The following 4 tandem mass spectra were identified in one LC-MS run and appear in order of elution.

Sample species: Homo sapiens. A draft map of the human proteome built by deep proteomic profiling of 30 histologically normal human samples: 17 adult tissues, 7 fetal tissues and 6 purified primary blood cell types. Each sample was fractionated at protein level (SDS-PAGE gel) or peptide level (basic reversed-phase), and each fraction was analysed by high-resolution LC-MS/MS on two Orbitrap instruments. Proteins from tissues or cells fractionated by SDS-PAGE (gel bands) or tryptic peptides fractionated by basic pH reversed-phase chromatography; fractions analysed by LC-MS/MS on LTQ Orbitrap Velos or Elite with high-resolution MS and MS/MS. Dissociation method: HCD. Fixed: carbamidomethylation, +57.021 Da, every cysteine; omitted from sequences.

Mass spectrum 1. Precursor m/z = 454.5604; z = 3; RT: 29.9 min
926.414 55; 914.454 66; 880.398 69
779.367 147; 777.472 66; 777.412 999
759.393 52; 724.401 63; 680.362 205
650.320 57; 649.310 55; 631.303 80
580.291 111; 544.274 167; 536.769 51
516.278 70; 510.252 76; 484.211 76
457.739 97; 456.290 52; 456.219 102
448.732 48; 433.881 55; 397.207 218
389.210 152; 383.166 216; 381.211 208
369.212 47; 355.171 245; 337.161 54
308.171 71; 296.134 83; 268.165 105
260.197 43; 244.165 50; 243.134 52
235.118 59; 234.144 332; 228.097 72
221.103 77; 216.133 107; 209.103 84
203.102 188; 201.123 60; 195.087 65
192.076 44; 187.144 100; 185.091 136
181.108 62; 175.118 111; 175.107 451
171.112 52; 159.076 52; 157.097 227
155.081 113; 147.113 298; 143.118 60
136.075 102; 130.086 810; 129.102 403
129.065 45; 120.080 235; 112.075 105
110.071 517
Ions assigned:
147.11  y1
234.14  y2
381.21  y3
510.25  y4
680.36  y6
777.41  y7
389.21  y7^2+
457.74  y8^2+
536.77  y10^2+
580.29  y11^2+
203.10  b2
129.10  y1-H2O
130.09  y1-NH3
216.13  y2-H2O
448.73  y8-H2O^2+
185.09  b2-H2O
175.11  a2
143.12  internal GL-CO
155.08  internal PG
159.08  internal SA
171.11  internal GL
181.11  internal AH-CO
209.10  internal AH
235.12  internal HP
243.13  internal LE
268.17  internal PGL
296.13  internal SAH
383.17  internal SSAH
397.21  internal PGLE
544.27  internal PGLEF
631.30  internal PGLEFS
110.07  immonium H
120.08  immonium F
Top candidate: TTSSAHPGLEFSK (prob. 99%)
Modified residues: none; Matched intensity: 73%

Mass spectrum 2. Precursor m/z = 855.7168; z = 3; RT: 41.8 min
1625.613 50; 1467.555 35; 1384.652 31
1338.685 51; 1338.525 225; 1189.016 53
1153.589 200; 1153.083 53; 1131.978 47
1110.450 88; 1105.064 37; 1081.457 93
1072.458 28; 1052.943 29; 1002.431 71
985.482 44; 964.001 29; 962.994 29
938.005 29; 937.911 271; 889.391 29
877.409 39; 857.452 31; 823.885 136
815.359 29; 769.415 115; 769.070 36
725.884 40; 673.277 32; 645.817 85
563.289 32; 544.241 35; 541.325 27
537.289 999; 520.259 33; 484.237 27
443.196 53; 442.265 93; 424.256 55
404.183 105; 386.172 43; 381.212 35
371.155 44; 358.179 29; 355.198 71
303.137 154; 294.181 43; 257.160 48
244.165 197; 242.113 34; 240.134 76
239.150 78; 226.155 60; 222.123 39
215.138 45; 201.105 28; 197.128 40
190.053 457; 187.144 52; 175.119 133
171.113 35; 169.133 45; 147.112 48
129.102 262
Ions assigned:
175.12  y1
537.29  y4
645.82  y12^2+
823.89  y16^2+
190.05  b1
303.14  b2
404.18  b3
520.26  y4-NH3
386.17  b3-H2O
443.20  b4-H2O
544.24  b5-H2O
187.14  internal LT-CO
197.13  internal LT-H2O
215.14  internal LT
242.11  internal PGS
Top candidate: [Acetyl]-M[Oxidation]LTGTEPMPGSDEGRAPGADPQHR (prob. 90%)
Modified residues: acetylation on the N-terminus and oxidation on M1; Matched intensity: 43%

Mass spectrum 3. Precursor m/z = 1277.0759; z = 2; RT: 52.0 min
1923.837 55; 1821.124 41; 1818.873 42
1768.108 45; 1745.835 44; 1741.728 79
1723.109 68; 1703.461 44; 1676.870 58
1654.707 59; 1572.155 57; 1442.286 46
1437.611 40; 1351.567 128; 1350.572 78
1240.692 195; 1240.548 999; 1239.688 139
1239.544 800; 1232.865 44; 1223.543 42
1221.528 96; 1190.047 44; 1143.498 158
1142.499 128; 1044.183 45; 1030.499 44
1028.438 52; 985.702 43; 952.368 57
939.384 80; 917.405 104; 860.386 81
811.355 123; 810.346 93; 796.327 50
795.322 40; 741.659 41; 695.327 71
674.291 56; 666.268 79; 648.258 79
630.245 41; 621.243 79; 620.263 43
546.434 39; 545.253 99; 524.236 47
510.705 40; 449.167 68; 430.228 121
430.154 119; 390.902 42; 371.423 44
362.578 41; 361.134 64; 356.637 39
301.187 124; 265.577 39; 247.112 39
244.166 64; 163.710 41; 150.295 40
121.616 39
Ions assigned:
244.17  y2
301.19  y3
430.23  y4
545.25  y5
674.29  y6
860.39  y8
917.41  y9
666.27  b7
1028.44  y10-NH3
430.15  b5-H2O
648.26  b7-H2O
795.32  b8-H2O
939.38  b10-H2O
Top candidate: ASSSDAFFSGTQQPPQGSVEDEGPK (prob. 90%)
Modified residues: none; Matched intensity: 18%

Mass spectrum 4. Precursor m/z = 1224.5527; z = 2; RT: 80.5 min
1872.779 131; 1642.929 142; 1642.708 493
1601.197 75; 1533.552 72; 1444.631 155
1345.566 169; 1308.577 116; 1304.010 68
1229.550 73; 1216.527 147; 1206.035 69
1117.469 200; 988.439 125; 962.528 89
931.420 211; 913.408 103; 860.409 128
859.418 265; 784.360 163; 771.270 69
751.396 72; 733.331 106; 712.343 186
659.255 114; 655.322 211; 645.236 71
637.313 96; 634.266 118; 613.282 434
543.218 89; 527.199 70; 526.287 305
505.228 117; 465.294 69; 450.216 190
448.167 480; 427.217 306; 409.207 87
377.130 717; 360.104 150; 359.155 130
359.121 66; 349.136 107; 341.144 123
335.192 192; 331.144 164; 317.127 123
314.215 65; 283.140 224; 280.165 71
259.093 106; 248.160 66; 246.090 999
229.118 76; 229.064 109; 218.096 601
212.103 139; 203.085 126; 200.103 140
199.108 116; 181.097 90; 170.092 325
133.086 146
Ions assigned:
248.16  y2
335.19  y3
450.22  y4
613.28  y5
712.34  y6
859.42  y7
246.09  b2
377.13  b3
448.17  b4
229.06  b2-NH3
359.12  b3-H2O
360.10  b3-NH3
218.10  a2
349.14  a3
181.10  internal PT-H2O
199.11  internal PT
200.10  internal AQ
203.09  internal MA
229.12  internal VE
259.09  internal EE
331.14  internal MAQ
341.14  internal QTE-H2O
359.16  internal QTE
427.22  internal EPTV
505.23  internal VEEF
526.29  internal PTVEV
Top candidate: NMMAQTEPTVEVEEFVYDSTK (prob. 90%)
Modified residues: none; Matched intensity: 56%